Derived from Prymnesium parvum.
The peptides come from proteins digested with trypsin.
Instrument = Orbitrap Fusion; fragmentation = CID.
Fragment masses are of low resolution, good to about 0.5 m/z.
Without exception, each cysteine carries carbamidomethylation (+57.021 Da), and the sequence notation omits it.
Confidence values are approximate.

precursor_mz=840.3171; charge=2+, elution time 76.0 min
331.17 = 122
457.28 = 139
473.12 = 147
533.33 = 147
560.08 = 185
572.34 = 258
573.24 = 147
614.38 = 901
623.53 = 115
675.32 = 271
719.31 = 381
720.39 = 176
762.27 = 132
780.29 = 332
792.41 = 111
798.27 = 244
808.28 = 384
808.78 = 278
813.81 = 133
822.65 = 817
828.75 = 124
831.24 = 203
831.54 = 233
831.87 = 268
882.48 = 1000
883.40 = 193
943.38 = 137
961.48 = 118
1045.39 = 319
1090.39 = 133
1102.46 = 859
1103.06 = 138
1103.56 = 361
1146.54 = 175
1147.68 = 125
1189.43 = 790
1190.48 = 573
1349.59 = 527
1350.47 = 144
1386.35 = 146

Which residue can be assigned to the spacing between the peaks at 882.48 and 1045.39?
The step is 162.91; tyrosine (Y) has residue mass 163.06 and matches it.

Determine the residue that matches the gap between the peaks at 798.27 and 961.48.
Delta = 163.21; match: tyrosine (Y) (residue mass 163.06).

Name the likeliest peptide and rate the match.
GSGECSGYYM(+15.99)DYFK [99%]

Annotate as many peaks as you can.
457.28	y(3)
572.34	y(4)
719.31	y(5)
882.48	y(6)
1045.39	y(7)
1102.46	y(8)
1189.43	y(9)
1349.59	y(10)
675.32	y(10)²⁺
331.17	b(4)
798.27	b(8)
961.48	b(9)
1386.35	b(12)
473.12	b(5)-H2O
560.08	b(6)-H2O
780.29	b(8)-H2O
943.38	b(9)-H2O
1090.39	b(10)-H2O
831.54	p-H2O²⁺
720.39	y(5) 13C
883.40	y(6) 13C
1190.48	y(9) 13C
1350.47	y(10) 13C

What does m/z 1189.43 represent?
The annotation at m/z 1189.43 is y(9), which stands for the last 9 residues (SGYYMDYFK), charge 1+.

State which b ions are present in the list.
b4, b8, b9 and b12.

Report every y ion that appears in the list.
y3, y4, y5, y6, y7, y8, y9 and y10.

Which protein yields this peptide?
Ubiquinol-cytochrome C reductase hinge domain-containing protein (AB1Y20_020335, A0AB34JTB6), residues 49 to 62.